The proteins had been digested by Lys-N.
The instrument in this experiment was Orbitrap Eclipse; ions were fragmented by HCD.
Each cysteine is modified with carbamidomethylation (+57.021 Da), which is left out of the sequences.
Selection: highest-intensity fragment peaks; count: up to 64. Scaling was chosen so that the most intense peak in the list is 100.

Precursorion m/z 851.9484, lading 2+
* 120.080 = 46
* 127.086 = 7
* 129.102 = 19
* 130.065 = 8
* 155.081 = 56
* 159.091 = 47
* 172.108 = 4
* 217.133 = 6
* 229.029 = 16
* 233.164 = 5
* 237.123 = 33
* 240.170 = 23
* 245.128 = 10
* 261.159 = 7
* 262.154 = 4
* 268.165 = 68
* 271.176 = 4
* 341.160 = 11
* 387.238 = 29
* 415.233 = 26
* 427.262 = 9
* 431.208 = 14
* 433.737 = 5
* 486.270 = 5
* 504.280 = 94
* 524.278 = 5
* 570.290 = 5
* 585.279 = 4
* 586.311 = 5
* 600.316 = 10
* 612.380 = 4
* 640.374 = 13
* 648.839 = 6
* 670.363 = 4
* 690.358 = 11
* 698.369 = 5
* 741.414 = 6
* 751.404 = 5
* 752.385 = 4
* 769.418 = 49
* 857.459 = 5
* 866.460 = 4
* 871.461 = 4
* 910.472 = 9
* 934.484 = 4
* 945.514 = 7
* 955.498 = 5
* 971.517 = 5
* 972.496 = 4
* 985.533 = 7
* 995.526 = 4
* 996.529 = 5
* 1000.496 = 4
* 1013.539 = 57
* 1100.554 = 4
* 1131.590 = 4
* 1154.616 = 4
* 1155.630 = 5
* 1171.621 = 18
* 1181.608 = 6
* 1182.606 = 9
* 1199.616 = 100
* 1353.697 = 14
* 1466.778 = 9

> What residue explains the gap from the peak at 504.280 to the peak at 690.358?
They sit 186.078 apart, and that matches tryptophan (W) (residue mass 186.079).

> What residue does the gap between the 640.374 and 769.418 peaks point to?
The interval measures 129.044 and matches glutamate (E), residue mass 129.043.

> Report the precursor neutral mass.
1701.882 Da, found by subtracting 1.00728 from the m/z and multiplying the difference by 2.

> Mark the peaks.
1199.62,b11
504.28,y5
268.17,PGL internal
1013.54,b10
155.08,PG internal
769.42,b8
159.09,Imm-W
120.08,Imm-F
237.12,y2
415.23,PGLF internal
1171.62,a11
1353.70,b13
431.21,PFW internal
640.37,b7
690.36,y6
341.16,WPG internal
600.32,b11²⁺
245.13,PF internal
1182.61,b11-NH3
427.26,b5
1466.78,b14
261.16,LF internal
127.09,PG-CO internal
1181.61,b11-H2O
217.13,PF-CO internal
648.84,b12²⁺
233.16,LF-CO internal
751.40,b8-H2O
433.74,b9²⁺
698.37,PFWPGL internal
524.28,b6-NH3
612.38,a7
585.28,PFWPG internal
866.46,b9
752.39,b8-NH3
934.48,y8
271.18,b3
995.53,b10-H2O

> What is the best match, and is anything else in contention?
KAAGVNVEPFWPGLFA (99%)